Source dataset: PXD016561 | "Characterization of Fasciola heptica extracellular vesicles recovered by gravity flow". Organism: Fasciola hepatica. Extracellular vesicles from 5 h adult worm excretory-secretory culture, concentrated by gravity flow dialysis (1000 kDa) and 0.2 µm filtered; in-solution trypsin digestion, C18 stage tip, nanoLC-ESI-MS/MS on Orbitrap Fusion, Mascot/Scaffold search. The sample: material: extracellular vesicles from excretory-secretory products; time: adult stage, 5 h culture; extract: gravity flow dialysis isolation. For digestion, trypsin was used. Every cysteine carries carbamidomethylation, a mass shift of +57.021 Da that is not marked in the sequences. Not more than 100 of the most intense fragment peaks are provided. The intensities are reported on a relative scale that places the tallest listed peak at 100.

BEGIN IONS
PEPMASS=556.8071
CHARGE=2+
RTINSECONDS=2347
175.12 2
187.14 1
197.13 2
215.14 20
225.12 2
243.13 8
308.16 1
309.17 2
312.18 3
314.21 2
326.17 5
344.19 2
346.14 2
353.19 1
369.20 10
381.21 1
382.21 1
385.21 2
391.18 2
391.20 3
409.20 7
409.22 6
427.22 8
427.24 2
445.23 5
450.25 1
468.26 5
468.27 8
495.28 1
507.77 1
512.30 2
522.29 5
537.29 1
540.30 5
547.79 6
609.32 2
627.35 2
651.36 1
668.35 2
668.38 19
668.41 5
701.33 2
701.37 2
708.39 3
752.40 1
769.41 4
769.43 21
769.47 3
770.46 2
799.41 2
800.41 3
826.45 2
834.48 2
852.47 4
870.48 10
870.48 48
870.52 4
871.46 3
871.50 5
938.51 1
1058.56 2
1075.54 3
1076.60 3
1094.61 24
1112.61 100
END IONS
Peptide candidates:
* EITTISVGHR 0.99
Formula: C47H81N15O16
Explained intensity: 56%
Bonds covered: 7 of 9
Protein match: ATP-binding cassette sub-family D member 4 (D915_008838, A0A4E0R2E0)
Residues: 701-710
Neutral mass: 1111.600 Da
Residues whose order the peaks leave open: E1-I2, I5-S6
Peak identities: 175.12 = y1, 312.18 = y2, 369.20 = y3, 468.27 = y4, 668.38 = y6, 769.43 = y7, 385.21 = y7^2, 870.48 = y8, 243.13 = b2, 344.19 = b3, 445.23 = b4, 938.51 = b9, 537.29 = y5-H2O, 651.36 = y6-NH3, 752.40 = y7-NH3, 852.47 = y8-H2O, 225.12 = b2-H2O, 326.17 = b3-H2O, 427.22 = b4-H2O, 540.30 = b5-H2O, 215.14 = a2, 1112.61 = prec